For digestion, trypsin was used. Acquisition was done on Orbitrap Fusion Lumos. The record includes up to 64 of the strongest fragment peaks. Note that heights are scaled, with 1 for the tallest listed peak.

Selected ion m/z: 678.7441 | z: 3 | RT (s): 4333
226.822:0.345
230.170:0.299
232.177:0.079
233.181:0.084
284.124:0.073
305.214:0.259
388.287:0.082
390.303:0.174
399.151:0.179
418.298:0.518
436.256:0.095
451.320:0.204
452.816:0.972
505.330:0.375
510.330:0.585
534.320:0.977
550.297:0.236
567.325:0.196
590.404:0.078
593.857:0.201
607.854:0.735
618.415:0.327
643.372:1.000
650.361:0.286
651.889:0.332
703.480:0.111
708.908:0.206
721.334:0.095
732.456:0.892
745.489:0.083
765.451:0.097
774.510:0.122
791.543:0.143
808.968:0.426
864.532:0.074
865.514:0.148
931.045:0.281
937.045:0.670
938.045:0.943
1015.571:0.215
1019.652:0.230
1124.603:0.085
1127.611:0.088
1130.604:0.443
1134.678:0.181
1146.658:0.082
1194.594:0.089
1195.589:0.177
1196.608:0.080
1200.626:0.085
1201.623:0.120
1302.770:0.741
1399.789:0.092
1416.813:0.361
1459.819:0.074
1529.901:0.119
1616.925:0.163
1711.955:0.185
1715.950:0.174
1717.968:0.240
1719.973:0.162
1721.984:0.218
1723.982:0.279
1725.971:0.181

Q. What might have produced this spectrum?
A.
1. [TMTpro]-LSINPADDIALK[TMTpro]R: 0.99

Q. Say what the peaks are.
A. 284.124 = int(PAD), 305.214 = whole tag, 390.303 = a1, 399.151 = int(PADD), 418.298 = b1, 452.816 = y5²⁺, 505.330 = b2, 510.330 = y6²⁺, 618.415 = b3, 643.372 = y9-NH3²⁺, 651.889 = y9²⁺, 703.480 = y3-NH3, 708.908 = y10²⁺, 732.456 = b4, 765.451 = y11²⁺, 774.510 = y4-NH3, 791.543 = y4, 808.968 = y12²⁺, 1015.571 = b7, 1019.652 = y6, 1130.604 = b8, 1134.678 = y7, 1302.770 = y9, 1399.789 = y10-NH3, 1416.813 = y10, 1529.901 = y11, 1616.925 = y12

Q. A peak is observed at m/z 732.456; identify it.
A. What appears at m/z 732.456 is b4, namely the first 4 residues (LSIN), charge 1+.

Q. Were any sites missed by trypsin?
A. The count is 1, after K12.